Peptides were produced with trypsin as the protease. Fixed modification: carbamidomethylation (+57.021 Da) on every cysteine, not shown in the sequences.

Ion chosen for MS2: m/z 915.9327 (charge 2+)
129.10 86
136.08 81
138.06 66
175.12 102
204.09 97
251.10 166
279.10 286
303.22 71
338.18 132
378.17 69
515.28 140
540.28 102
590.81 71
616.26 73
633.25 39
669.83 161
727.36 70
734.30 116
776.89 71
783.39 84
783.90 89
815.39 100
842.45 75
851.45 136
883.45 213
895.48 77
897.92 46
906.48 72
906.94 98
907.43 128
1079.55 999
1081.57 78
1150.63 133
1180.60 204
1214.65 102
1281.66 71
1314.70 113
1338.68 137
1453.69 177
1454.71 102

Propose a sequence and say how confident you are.
1) DYVDGTTPSGTAAYEKR - 99%

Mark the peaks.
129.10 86 ?
136.08 81 imm Y
138.06 66 ?
175.12 102 y1
204.09 97 ?
251.10 166 a2
279.10 286 b2
303.22 71 y2
338.18 132 ?
378.17 69 b3
515.28 140 ?
540.28 102 y10²⁺
590.81 71 y11²⁺
616.26 73 ?
633.25 39 b6-H2O
669.83 161 y13²⁺
727.36 70 y14²⁺
734.30 116 b7-H2O
776.89 71 y15²⁺
783.39 84 ?
783.90 89 ?
815.39 100 ?
842.45 75 ?
851.45 136 ?
883.45 213 ?
895.48 77 y8
897.92 46 ?
906.48 72 ?
906.94 98 precursor-H2O²⁺
907.43 128 precursor-NH3²⁺
1079.55 999 y10
1081.57 78 ?
1150.63 133 ?
1180.60 204 y11
1214.65 102 ?
1281.66 71 y12
1314.70 113 ?
1338.68 137 y13
1453.69 177 y14
1454.71 102 ?

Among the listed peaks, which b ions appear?
b2 and b3.